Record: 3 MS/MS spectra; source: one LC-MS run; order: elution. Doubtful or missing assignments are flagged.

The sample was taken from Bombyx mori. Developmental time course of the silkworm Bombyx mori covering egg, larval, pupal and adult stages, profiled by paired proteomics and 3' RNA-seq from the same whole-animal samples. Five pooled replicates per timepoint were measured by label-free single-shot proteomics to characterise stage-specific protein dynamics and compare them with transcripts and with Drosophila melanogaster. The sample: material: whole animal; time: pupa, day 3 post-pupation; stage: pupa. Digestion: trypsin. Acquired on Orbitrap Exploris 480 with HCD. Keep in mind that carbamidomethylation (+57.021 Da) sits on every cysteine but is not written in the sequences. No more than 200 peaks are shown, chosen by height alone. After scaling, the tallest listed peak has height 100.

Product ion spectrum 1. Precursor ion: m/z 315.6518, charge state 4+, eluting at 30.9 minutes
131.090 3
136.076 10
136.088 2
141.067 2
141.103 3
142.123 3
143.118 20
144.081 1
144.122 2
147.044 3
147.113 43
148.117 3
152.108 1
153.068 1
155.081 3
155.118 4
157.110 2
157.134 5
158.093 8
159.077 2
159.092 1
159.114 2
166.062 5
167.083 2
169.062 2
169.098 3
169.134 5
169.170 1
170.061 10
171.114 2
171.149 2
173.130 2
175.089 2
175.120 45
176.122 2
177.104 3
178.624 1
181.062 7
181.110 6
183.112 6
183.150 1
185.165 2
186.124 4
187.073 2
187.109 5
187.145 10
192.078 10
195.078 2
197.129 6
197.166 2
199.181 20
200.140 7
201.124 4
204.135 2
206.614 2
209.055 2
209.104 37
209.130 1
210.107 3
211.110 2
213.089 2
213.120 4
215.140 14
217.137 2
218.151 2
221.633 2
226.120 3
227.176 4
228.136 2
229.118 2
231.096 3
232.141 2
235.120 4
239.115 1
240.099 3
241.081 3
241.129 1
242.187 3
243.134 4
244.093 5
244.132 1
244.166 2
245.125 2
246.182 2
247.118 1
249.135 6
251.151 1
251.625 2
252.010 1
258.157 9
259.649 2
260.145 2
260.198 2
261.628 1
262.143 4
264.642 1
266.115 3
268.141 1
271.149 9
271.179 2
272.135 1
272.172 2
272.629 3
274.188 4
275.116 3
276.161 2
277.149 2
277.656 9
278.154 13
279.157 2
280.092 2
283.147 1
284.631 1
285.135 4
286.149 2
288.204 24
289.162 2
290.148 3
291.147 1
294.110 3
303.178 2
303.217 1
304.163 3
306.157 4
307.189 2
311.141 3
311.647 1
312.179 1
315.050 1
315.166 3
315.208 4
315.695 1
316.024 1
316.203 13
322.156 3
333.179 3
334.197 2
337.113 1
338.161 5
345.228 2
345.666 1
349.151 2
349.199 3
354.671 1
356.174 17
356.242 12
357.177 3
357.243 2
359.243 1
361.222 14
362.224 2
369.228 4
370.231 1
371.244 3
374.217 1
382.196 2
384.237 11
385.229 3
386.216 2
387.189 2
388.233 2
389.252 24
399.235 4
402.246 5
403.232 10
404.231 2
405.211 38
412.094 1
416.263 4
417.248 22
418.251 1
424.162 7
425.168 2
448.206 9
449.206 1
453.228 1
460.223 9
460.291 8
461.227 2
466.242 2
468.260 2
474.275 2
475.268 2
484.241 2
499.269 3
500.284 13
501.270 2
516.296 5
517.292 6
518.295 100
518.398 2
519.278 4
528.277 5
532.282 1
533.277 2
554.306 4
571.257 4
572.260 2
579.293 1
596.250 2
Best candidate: no confident match
Neutral mass: 1258.578 Da

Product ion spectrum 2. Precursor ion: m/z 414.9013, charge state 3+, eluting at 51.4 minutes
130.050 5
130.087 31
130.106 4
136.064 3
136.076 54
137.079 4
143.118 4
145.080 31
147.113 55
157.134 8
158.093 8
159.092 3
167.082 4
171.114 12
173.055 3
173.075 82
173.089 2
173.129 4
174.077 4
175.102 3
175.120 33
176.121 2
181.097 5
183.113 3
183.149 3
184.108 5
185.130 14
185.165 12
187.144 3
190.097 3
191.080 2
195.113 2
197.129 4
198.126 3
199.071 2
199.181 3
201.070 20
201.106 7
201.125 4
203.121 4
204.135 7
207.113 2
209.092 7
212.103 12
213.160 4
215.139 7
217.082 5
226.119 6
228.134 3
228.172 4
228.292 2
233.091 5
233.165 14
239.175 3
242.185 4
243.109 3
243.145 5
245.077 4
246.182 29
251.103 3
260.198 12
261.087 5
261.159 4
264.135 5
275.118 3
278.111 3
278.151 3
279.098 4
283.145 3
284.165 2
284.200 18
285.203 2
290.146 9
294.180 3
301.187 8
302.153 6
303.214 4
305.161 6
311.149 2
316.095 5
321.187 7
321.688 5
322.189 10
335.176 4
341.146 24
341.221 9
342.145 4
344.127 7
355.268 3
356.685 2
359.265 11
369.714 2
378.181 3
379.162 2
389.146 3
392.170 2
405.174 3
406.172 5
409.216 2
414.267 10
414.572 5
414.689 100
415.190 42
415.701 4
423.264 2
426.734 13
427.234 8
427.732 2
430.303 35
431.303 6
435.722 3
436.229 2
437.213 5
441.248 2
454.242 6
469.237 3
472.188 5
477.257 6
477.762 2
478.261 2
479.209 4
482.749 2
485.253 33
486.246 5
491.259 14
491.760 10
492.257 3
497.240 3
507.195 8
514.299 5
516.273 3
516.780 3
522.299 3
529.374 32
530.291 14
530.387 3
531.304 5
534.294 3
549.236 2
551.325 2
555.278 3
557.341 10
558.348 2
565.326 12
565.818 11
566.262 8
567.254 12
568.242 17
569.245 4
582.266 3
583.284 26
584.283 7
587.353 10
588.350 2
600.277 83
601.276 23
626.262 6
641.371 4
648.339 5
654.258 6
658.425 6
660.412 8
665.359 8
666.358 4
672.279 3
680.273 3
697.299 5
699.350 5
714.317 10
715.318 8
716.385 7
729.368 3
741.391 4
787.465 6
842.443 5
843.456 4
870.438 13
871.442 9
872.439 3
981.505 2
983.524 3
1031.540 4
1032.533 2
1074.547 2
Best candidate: unassigned
Neutral mass: 1241.682 Da

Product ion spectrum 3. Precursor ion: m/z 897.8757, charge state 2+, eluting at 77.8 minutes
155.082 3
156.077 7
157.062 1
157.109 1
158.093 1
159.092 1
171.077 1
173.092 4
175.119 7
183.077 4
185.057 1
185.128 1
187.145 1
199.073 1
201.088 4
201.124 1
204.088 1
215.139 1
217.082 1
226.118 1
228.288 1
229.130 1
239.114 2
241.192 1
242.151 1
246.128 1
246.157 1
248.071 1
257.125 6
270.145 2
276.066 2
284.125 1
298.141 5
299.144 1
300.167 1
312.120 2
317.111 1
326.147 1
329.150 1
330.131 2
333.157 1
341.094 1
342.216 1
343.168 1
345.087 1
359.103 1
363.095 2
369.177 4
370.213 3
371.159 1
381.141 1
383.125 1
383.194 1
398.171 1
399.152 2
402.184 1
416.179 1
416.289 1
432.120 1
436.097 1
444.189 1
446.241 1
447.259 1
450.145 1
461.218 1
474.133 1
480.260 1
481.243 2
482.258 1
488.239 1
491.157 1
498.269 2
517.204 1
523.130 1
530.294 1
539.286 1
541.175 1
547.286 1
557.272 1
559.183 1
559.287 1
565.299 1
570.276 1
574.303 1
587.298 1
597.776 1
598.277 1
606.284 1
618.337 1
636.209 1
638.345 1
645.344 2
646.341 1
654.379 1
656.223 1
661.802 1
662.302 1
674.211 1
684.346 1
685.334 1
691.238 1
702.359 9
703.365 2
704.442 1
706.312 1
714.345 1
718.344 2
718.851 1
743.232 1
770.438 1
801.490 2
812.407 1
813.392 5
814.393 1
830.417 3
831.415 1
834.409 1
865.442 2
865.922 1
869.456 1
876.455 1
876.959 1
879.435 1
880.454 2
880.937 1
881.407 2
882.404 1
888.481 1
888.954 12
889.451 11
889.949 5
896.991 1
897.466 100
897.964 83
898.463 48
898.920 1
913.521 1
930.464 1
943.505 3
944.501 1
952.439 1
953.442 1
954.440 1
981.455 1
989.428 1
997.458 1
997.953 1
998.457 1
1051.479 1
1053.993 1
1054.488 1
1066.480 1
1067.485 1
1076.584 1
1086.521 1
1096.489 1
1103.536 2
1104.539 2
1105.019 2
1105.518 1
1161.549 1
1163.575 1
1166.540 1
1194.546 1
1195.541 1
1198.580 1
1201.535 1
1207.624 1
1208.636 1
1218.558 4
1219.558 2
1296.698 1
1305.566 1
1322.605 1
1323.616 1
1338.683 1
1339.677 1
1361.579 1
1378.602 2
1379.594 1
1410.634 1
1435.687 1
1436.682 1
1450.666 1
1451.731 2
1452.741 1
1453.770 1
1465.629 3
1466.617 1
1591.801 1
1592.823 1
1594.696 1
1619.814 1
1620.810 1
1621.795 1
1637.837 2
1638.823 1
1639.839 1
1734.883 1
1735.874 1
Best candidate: unknown
Neutral mass: 1793.737 Da